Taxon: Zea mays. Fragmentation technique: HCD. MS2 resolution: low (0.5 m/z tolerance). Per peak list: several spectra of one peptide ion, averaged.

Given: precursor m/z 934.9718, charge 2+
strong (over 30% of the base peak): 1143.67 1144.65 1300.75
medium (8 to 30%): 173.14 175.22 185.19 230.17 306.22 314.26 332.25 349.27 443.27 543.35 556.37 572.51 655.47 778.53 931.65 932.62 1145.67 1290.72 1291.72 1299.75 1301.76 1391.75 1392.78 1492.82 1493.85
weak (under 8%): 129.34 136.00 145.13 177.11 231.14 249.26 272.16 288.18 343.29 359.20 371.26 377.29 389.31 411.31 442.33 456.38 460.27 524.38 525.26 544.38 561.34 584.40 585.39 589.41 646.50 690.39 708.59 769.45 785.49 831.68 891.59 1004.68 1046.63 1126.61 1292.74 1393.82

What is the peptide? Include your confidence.
TAGFTTFPDYLVLHMR (0.99)

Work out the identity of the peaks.
* 136.00 = Y immonium
* 145.13 = a2
* 173.14 = b2
* 175.22 = y1
* 230.17 = b3
* 288.18 = y2-H2O
* 306.22 = y2
* 349.27 = a4
* 359.20 = b4-H2O
* 377.29 = b4
* 443.27 = y3
* 460.27 = b5-H2O
* 556.37 = y4
* 561.34 = b6-H2O
* 572.51 = y9^2
* 655.47 = y5
* 931.65 = y7
* 932.62 = y7 13C
* 1046.63 = y8
* 1126.61 = y9-NH3
* 1143.67 = y9
* 1144.65 = y9 13C
* 1290.72 = y10
* 1291.72 = y10 13C
* 1391.75 = y11
* 1392.78 = y11 13C
* 1492.82 = y12
* 1493.85 = y12 13C